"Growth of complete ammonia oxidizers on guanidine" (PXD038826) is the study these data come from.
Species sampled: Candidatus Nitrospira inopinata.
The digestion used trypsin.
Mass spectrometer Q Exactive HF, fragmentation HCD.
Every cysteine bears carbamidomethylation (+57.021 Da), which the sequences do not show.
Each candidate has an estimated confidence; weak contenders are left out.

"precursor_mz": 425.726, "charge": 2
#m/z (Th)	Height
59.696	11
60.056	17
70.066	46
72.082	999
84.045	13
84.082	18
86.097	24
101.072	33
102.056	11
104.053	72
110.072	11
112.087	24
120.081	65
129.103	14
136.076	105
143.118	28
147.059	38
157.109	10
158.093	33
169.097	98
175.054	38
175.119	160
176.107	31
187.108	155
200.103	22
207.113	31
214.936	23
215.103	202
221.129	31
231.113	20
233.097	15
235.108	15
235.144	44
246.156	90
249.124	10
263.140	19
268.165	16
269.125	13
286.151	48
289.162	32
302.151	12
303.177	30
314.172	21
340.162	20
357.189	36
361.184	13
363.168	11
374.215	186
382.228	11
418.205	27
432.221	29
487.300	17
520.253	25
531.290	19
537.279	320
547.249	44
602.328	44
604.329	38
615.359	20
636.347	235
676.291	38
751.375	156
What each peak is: y1 +R = 175.119 | y2 +Q = 303.177 | y3 +A = 374.215 | y4 +Y = 537.279 | y5 +V = 636.347 | y6 +D = 751.375 | b2 +VD = 215.103 | b3 +V = 314.172 | y1-H2O = 157.109 | y1-NH3 = 158.093 | y2-NH3 = 286.151 | y3-NH3 = 357.189 | y4-NH3 = 520.253 | a2 = 187.108 | internal-AQ = 200.103 | internal-YA-CO = 207.113 | internal-YA = 235.108 | internal-VY-CO = 235.144 | internal-VY = 263.140 | internal-YAQ = 363.168 | imm(V) = 72.082 | imm(Q-NH3) = 84.045 | imm(Q) = 101.072 | imm(R-NH3) = 112.087 | imm(Y) = 136.076
Proposed sequence: VDVYAQR
Assignment confidence: 99%
Matched intensity: 73%; Protein: Nitrite oxidoreductase, alpha subunit (nxrA, A0A0S4KRS1); Species: Candidatus Nitrospira; Residues the ladder does not order: none